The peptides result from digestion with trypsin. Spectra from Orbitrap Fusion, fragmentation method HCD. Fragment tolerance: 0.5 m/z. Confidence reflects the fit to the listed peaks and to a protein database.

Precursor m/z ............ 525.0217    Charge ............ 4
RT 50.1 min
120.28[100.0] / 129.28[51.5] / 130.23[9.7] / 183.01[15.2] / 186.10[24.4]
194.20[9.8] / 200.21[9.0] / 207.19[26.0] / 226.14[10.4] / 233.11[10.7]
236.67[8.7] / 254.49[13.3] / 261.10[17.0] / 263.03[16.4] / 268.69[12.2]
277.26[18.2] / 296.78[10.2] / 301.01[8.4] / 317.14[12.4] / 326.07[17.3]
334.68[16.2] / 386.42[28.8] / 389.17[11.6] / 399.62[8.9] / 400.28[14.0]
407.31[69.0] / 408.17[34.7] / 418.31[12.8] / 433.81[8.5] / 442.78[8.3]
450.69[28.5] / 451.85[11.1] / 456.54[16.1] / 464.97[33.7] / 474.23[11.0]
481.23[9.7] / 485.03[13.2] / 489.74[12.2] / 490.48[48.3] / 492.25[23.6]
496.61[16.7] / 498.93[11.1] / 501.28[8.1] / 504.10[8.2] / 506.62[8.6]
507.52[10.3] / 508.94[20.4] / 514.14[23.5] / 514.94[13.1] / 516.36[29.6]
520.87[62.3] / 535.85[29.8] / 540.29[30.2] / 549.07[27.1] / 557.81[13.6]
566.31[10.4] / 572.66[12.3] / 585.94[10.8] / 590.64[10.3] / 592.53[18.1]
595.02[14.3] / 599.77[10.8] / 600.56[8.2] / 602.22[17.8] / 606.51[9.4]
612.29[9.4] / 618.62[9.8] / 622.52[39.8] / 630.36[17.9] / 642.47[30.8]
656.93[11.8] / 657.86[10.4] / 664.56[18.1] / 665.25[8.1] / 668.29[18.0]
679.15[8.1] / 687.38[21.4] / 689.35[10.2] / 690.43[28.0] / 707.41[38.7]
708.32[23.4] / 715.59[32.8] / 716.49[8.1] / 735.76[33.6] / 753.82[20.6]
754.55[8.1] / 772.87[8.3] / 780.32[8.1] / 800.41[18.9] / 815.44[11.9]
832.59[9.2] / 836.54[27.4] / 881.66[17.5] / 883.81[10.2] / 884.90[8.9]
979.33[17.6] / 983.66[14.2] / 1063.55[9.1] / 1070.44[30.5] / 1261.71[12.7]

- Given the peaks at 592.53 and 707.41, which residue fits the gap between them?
  With a residue mass of 115.03, aspartate (D) matches the gap of 114.88.

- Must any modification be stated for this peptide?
  Nope.

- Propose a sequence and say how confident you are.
  1. KSISHDFLVSFEDGKPYK - almost certain

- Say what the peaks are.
  immonium F = 120.28 | y3 = 407.31 | precursor-H2O++++ = 520.87 | y1-H2O = 129.28 | y6 = 707.41 | b8++ = 464.97 | y12++ = 715.59 | y9 = 1070.44 | y9++ = 535.85 | y6-NH3 = 690.43 | y7 = 836.54 | y6 13C = 708.32 | b5++ = 277.26 | y5 = 592.53 | b6 = 668.29 | b6++ = 334.68 | y8 = 983.66 | b10++ = 557.81 | b11 = 1261.71 | b7 = 815.44 | y13++ or b14-H2O++ = 772.87

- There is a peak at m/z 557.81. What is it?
  You are looking at b10++ at m/z 557.81, which corresponds to the first 10 residues (KSISHDFLVS), charge 2+.

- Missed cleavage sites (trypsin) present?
  The peptide has 1, after K1.

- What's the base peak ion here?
  At m/z 120.28 the ion is immonium F, which denotes the immonium ion of phenylalanine.

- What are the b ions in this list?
  b5, b6, b7, b8, b10 and b11.